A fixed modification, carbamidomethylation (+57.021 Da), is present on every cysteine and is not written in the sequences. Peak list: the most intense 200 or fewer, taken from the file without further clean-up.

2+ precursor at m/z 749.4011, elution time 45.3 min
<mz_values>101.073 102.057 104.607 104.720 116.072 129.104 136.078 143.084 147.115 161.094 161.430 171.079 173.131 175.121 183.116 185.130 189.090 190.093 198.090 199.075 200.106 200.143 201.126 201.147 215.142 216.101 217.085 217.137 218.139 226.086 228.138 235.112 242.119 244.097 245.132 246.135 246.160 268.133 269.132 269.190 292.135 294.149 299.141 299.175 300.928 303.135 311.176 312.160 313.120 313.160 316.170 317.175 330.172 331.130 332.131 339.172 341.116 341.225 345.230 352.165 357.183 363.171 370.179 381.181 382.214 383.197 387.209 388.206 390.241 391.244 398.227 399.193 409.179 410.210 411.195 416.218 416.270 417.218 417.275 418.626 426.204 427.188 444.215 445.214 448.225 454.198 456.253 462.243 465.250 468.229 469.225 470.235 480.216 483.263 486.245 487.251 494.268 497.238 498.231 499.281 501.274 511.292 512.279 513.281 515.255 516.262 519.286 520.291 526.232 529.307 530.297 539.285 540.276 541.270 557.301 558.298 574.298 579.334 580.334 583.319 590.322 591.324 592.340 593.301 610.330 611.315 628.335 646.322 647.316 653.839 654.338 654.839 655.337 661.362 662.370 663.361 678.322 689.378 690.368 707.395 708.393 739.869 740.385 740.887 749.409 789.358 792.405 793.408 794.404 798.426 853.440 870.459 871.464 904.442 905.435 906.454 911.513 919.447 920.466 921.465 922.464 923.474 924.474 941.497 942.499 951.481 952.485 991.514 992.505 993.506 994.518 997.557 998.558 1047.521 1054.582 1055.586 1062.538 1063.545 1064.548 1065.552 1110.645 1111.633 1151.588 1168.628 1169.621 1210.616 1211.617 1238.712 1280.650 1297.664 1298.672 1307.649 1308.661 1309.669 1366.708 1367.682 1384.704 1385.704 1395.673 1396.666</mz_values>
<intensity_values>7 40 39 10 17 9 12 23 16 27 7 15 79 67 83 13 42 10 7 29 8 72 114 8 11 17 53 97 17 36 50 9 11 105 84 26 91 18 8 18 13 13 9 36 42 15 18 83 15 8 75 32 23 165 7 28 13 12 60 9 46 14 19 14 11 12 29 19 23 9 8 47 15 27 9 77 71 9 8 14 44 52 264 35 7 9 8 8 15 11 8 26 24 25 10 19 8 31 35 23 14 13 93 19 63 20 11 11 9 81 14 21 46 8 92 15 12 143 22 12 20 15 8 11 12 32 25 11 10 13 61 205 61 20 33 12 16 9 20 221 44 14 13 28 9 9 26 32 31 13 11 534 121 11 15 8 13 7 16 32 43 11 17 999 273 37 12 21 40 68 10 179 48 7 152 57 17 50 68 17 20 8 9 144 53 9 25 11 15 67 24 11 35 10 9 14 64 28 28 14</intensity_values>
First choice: ISENIAYQYAVAR
Confidence: 99%
Other contenders: none in contention
Mods: none
Formula: C67H104N18O21
Mass error: +16.9 ppm
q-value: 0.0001
Protein match: Glucose-6-phosphate isomerase (pgi, A0A1D2LA04)
Protein positions: 245-257
Protein's organism: Brochothrix thermosphacta
Neutral mass: 1496.788 Da
Peak assignments:
175.121 y1
246.160 y2
345.230 y3
416.270 y4
579.334 y5
707.395 y6
870.459 y7
941.497 y8
1054.582 y9
1168.628 y10
1297.664 y11
1384.704 y12
201.126 b2
330.172 b3
444.215 b4
557.301 b5
628.335 b6
690.368 y6-NH3
853.440 y7-NH3
924.474 y8-NH3
519.286 y9-NH3 2+
1280.650 y11-NH3
1367.682 y12-NH3
183.116 b2-H2O
312.160 b3-H2O
426.204 b4-H2O
427.188 b4-NH3
539.285 b5-H2O
540.276 b5-NH3
610.330 b6-H2O
611.315 b6-NH3
173.131 a2
416.218 a4
529.307 a5
740.887 parent-NH3 2+
185.130 IA internal
189.090 SE-CO internal
199.075 SE-H2O internal
200.143 NI-CO internal
216.101 EN-CO internal
217.085 SE internal
226.086 EN-H2O internal
228.138 NI internal
235.112 AY internal
244.097 EN internal
292.135 YQ internal
299.175 NIA internal
313.120 SEN-H2O internal
331.130 SEN internal
339.172 ENI-H2O internal
357.183 ENI internal
363.171 AYQ internal
462.243 NIAY internal
101.073 Q immonium
102.057 E immonium
136.078 Y immonium
190.093 SE-CO internal isotope
201.147 NI-CO internal isotope
313.160 b3-H2O isotope
332.131 SEN internal isotope
417.218 a4 isotope
417.275 y4 isotope
580.334 y5 isotope
708.393 y6 isotope
871.464 y7 isotope
942.499 y8 isotope
1055.586 y9 isotope
1169.621 y10 isotope
1298.672 y11 isotope
1385.704 y12 isotope

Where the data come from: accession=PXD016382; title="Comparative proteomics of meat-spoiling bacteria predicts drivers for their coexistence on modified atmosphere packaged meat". Experimental condition: material: bacterial cells; medium: meat simulation medium; time: exponential growth phase. Digestion: trypsin. Spectra were recorded on Q Exactive HF-X using HCD fragmentation.